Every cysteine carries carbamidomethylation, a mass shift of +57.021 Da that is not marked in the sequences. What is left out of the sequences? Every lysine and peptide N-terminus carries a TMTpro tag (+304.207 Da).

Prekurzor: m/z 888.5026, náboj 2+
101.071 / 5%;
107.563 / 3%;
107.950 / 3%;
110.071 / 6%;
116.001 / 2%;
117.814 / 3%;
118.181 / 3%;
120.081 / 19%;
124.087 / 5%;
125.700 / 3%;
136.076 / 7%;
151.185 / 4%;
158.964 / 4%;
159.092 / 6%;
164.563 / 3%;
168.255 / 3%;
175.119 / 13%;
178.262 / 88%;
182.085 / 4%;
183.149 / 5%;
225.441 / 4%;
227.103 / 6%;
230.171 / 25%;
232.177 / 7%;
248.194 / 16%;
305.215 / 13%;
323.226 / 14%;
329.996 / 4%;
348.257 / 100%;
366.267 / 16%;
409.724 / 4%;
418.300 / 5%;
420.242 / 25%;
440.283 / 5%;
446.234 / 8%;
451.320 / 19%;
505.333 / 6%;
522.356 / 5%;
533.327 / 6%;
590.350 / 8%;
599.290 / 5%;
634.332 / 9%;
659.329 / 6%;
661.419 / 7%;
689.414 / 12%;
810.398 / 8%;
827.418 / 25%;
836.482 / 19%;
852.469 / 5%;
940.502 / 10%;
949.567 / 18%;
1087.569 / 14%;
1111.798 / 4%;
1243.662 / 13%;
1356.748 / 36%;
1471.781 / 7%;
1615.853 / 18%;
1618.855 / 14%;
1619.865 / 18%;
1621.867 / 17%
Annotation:
1356.748  y13
420.242  b1
827.418  y8
120.081  imm F
836.482  b5
949.567  b6
1087.569  y10
305.215  tag ion
1243.662  y12
175.119  y1
689.414  b4
940.502  y9
810.398  y8-NH3
590.350  b3
661.419  a4
505.333  a2
533.327  b2
659.329  y6
101.071  imm Q
Possible identities:
- DLGVFIPAPMAQGR (prob. 0.90)
Mods: only the fixed ones | Intensity explained: 35% | Protein's organism: Mus musculus | Measured neutral mass: 1774.991 Da

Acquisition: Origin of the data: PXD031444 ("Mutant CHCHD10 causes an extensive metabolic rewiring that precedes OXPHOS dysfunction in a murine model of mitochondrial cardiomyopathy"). Taxon: Mus musculus. The study asks how mutant CHCHD10 drives metabolic rewiring and the mitochondrial integrated stress response in the heart before bioenergetic failure. Heart tissue from CHCHD10 knock-in mutant mice and wild-type controls was profiled by proteomics. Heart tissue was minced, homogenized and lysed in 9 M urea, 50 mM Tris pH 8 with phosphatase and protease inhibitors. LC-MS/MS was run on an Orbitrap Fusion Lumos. Conditions of this sample: material: heart. Digestion protease: trypsin. Acquisition details: instrument Orbitrap Fusion Lumos, fragmentation HCD.